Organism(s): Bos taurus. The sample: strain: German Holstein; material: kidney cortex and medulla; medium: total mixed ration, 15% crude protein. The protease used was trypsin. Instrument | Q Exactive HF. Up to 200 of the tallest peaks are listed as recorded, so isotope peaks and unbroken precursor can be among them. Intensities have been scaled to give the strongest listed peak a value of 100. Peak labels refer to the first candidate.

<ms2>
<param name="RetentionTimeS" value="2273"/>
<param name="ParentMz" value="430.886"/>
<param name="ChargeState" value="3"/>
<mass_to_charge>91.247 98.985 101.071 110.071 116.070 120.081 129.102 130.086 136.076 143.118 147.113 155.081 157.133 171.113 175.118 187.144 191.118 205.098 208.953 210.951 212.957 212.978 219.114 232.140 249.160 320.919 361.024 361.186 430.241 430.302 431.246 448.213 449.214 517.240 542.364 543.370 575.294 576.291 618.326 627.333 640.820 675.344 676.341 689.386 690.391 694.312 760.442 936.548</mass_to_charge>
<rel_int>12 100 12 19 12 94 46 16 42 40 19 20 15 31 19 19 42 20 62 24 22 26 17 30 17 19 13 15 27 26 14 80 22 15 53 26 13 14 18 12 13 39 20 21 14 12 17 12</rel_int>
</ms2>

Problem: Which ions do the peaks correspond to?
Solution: 175.12: y1, 232.14: y2, 361.19: y3, 448.21: y4, 618.33: y6, 675.34: y7, 219.11: b2, 517.24: b6, 191.12: a2, 120.08: Imm-F, 449.21: y4 iso1, 676.34: y7 iso1

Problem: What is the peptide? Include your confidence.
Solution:
1. AFGSPGVGGISEGR, high, 99%

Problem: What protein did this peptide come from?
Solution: protein-ribulosamine 3-kinase (FN3K, A0AAA9TNS6), residues 16 to 29.

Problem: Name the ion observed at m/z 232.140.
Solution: The annotation at m/z 232.140 is y2, which stands for the last 2 residues (GR), charge 1+.

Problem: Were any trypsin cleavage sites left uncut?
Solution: Count: 0.

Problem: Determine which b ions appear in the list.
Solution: b2 and b6.